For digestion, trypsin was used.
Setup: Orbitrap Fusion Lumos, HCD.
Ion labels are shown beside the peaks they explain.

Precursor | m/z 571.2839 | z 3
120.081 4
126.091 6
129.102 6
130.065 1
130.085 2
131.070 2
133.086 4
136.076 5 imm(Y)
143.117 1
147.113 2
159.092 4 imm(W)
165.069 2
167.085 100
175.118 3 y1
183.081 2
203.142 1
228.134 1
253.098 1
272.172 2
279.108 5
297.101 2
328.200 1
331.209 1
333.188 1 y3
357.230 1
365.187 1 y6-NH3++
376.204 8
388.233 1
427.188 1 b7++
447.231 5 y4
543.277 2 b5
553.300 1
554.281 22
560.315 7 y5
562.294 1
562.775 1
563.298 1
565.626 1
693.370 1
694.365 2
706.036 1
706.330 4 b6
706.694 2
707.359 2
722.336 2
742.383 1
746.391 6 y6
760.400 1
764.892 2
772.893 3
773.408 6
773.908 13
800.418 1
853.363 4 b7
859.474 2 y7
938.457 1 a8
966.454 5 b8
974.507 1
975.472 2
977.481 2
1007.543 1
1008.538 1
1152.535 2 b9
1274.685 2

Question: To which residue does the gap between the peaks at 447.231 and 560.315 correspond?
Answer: The two peaks differ by 113.084; this matches leucine or isoleucine (L/I), residue mass 113.084.

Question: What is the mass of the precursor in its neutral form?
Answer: The expression (m/z − 1.00728) × 3 evaluates to 1710.830 Da.

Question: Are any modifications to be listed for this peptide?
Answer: Yes, as follows: oxidation on M7.

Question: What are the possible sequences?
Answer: RPMSAYM(+15.99)LWLNASR (95%) or RPM(+15.99)SAYMLWLNASR (5%)
Localization is not certain.

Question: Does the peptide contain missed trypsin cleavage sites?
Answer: None.

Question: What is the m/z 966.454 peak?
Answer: m/z 966.454: b8, the first 8 residues (RPMSAYML), charge 1+.

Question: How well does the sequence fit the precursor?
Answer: We calculate m/z 571.2851, so the error is -2.1 ppm.